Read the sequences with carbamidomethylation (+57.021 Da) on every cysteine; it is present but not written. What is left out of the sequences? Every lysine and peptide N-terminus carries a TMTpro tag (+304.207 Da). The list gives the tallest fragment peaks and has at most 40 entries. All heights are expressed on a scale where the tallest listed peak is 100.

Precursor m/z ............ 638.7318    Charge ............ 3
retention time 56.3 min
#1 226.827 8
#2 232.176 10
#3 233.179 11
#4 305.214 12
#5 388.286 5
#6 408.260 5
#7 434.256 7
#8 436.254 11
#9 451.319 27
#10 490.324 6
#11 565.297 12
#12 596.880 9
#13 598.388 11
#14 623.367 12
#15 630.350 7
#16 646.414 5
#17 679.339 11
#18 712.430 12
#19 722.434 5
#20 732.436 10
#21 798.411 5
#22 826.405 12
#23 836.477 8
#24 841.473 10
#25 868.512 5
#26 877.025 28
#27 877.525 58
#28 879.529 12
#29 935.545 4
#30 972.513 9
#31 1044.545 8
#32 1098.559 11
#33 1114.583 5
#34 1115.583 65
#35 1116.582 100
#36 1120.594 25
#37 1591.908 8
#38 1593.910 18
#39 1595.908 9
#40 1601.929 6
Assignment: EIKVNVGDK
P(correct): 50%
Not ruled out: ELKVNVGDK, 50%
Leucine and isoleucine cannot be told apart here.
Ions assigned for the first candidate: 451.32: y(1)+, 623.37: y(3)+, 305.21: tag ion, 732.44: b(8)++, 596.88: b(5)++, 836.48: y(5)+, 434.26: b(1)+, 490.32: b(3)++, 722.43: y(4)+, 646.41: b(6)++, 935.55: y(6)+

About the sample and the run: The protease used was trypsin. Source instrument: Orbitrap Fusion Lumos.